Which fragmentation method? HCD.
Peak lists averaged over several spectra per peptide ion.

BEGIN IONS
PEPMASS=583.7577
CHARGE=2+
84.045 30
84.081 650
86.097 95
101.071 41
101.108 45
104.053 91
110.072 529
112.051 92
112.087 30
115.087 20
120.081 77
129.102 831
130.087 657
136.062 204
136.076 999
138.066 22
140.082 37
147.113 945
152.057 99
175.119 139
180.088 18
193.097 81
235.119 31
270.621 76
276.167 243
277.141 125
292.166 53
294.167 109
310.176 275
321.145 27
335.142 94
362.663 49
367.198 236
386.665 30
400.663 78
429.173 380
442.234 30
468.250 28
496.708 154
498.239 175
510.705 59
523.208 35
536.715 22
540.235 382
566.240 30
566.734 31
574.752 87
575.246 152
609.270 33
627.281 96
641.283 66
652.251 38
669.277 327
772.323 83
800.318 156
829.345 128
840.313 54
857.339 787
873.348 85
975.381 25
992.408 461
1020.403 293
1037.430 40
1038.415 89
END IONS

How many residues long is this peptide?
The peptide is 9 residues long.

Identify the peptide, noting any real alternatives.
HRMDEMGYK
Confidence in the match: near certain, 99%
Runners-up: none found

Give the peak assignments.
84.045 (imm. E-H2O); 84.081 (imm. K-NH3); 101.108 (imm. K); 104.053 (imm. M); 110.072 (imm. H); 112.087 (imm. R-NH3); 129.102 (y1-H2O); 130.087 (y1-NH3); 136.076 (imm. Y); 147.113 (y1); 270.621 (b4(2+)); 277.141 (b2-NH3); 292.166 (y2-H2O); 294.167 (b2); 310.176 (y2); 335.142 (b5(2+)); 367.198 (y3); 400.663 (b6(2+)); 429.173 (b7(2+)); 498.239 (y4); 510.705 (b8(2+)); 523.208 (b4-NH3); 540.235 (b4); 574.752 (parent-H2O(2+)); 575.246 (parent-NH3(2+)); 609.270 (y5-H2O); 627.281 (y5); 641.283 (a5); 652.251 (b5-NH3); 669.277 (b5); 772.323 (a6); 800.318 (b6); 829.345 (a7); 840.313 (b7-NH3); 857.339 (b7); 873.348 (y7); 992.408 (a8); 1020.403 (b8)